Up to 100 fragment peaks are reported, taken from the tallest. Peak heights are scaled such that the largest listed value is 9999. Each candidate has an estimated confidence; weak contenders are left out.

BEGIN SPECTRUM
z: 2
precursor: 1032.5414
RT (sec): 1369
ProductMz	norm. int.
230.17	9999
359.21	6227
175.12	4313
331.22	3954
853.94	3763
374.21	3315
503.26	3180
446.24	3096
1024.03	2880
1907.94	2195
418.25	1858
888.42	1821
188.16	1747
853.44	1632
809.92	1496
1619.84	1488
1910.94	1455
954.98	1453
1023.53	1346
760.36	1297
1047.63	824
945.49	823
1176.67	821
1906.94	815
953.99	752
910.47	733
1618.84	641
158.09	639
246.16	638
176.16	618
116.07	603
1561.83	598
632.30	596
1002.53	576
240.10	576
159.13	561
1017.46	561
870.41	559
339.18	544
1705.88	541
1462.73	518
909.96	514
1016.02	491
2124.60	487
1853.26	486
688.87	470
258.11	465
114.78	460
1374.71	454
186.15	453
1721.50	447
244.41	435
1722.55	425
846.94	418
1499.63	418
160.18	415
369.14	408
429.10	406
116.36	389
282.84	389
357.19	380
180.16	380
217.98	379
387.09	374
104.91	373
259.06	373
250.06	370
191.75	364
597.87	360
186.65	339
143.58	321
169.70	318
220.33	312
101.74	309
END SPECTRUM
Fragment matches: 175.12 y1 +R; 246.16 y2 +A; 374.21 y3 +Q; 503.26 y4 +E; 632.30 y5 +E; 760.36 y6 +Q; 888.42 y7 +Q; 1017.46 y8 +E; 1374.71 y9 +K[+229.1629]; 1618.84 y11 +PF; 809.92 y11++; 1705.88 y12 +S; 853.44 y12++; 359.21 b1 +[+229.1629]-E; 446.24 b2 +S; 1047.63 b5 +PFK[+229.1629]; 1176.67 b6 +E; 1561.83 b9 +QQE; 909.96 b11++ +EQ; 945.49 b12++ +A; 158.09 y1-NH3; 357.19 y3-NH3; 870.41 y7-H2O; 331.22 a1; 418.25 a2; 1023.53 parent-H2O++; 1024.03 parent-NH3++; 240.10 int EQ-H2O; 258.11 int EQ; 230.17 intact tag
Shortlist:
#1 [+229.1629]-ESPFK[+229.1629]EQQEEQAR, secure
Calculated monoisotopic mass: 2063.0689 Da
Matched intensity: 66%
Bond coverage: 11 of 12
From protein: Laminin subunit beta-1 (Lamb1, P02469)
Residues: 1364-1376
Organism: Mus musculus
Observed mass: 2063.068 Da
Order not fixed by the main ion series: P3-F4

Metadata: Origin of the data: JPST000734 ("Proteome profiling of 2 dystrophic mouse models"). This one is from Mus musculus. Recorded for this sample: strain: C57BL/6 background; material: tibialis anterior muscle; health: mixed: healthy and Duchenne muscular dystrophy models; time: 80 weeks of age; multiplexed genotypes: wild type, mdx, mdx52 (3 mice each); fraction: IEF fraction 47. Peptides were produced with trypsin as the protease. Recorded with HCD fragmentation (instrument: Q Exactive).